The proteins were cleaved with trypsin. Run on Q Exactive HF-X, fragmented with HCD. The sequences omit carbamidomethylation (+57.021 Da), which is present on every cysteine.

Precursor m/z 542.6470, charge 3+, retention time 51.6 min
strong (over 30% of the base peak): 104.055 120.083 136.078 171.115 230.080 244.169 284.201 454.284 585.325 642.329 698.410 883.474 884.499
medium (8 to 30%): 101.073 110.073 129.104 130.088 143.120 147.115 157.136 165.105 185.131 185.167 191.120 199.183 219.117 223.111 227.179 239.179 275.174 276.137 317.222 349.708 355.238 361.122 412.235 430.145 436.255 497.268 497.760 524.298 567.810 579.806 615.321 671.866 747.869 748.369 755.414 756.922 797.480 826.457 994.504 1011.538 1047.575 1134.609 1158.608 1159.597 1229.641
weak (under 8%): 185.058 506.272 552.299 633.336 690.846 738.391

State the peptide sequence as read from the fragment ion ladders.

Charge 3+ and m/z 542.6470 put the neutral mass of the precursor at 1624.919 Da.

y series, C-terminal residue first, counted from water plus a proton (19.018):
y1 147.115: +128.097 = K
y2 275.174: +128.059 = Q
y3 412.235: +137.061 = H
y5 642.329: +230.094 = possibly E + T, or M + V (order not shown)
y6 755.414: +113.085 = L/I
y7 826.457: +71.043 = A
y8 883.474: +57.017 = G
y9 1011.538: +128.064 = Q
y10 1158.608: +147.070 = F
y11 1229.641: +71.033 = A
Interval from the last y ion to the full peptide (MH+): 396.29 = a stretch of undetermined residues

b series, reading in from the N-terminus, initial value a proton (1.007):
b2 171.115: +170.108 = possibly A + V, or G + L/I (order not shown)
b3 284.201: +113.086 = L/I

Between the cleavages of b 284.201 and y 1229.641, by the precursor mass: 113.09 = L/I

Reading, N- to C-terminus: <170.108>LLAFQGAL<230.094>HQK (unresolved stretches are given as masses). Mass does not tell L from I, so L stands for either.

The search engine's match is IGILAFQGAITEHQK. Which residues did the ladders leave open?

170.108: IG, 170.106 by calculation
230.094: TE, 230.090 by calculation
The whole peptide comes to 1624.894 Da, against 1624.919 measured.

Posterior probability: 99%
Marked peaks:
m/z 101.073: immonium Q
m/z 110.073: immonium H
m/z 120.083: immonium F
m/z 129.104: y1-H2O
m/z 130.088: y1-NH3
m/z 143.120: a2
m/z 147.115: y1
m/z 171.115: b2
m/z 275.174: y2
m/z 284.201: b3
m/z 355.238: int(GILA)
m/z 412.235: y3
m/z 497.268: y9-H2O(2+)
m/z 497.760: y9-NH3(2+)
m/z 506.272: y9(2+)
m/z 579.806: y10(2+)
m/z 615.321: y11(2+)
m/z 642.329: y5
m/z 671.866: y12(2+)
m/z 738.391: y6-NH3
m/z 755.414: y6
m/z 756.922: y14(2+)
m/z 826.457: y7
m/z 883.474: y8
m/z 994.504: y9-NH3
m/z 1011.538: y9
m/z 1158.608: y10
m/z 1229.641: y11